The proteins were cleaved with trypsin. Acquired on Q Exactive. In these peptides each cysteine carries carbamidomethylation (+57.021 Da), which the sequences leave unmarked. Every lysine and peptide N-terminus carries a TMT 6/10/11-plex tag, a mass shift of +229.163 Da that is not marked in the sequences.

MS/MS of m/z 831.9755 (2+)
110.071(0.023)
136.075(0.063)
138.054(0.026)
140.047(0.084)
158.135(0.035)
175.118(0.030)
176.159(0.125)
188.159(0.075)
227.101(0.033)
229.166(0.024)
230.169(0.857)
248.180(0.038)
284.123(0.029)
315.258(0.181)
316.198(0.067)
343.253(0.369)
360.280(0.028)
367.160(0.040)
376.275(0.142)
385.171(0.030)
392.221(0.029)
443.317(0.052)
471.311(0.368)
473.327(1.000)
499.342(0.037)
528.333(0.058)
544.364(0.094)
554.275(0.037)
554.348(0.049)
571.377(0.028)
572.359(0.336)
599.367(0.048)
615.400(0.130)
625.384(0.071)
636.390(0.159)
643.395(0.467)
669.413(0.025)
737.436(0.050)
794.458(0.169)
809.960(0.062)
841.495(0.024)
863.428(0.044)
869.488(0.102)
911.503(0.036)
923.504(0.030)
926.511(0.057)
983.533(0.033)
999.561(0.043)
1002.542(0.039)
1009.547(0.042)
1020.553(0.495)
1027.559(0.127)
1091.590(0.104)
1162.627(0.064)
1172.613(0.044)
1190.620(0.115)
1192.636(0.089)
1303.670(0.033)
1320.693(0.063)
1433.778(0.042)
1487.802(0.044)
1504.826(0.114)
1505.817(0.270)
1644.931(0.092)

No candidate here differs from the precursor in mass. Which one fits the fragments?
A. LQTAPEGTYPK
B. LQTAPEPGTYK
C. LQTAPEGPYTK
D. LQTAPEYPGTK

A fits best. Totals of matched b and y ions: 18 for A, 12 for B, 14 for C and 12 for D.

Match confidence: 99%
Peak annotations: 136.075 (imm(Y)); 227.101 (internal PE); 230.169 (intact tag); 284.123 (internal PEG); 315.258 (a1); 343.253 (b1); 376.275 (y1); 385.171 (internal PEGT); 443.317 (a2); 471.311 (b2); 473.327 (y2); 544.364 (a3); 554.348 (b3-H2O); 572.359 (b3); 615.400 (a4); 625.384 (b4-H2O); 636.390 (y3); 643.395 (b4); 737.436 (y4); 794.458 (y5); 841.495 (a6); 869.488 (b6); 923.504 (y6); 926.511 (b7); 999.561 (a8); 1002.542 (y7-H2O); 1009.547 (b8-H2O); 1020.553 (y7); 1027.559 (b8); 1091.590 (y8); 1162.627 (a9); 1172.613 (b9-H2O); 1190.620 (b9); 1192.636 (y9); 1303.670 (y10-NH3); 1320.693 (y10)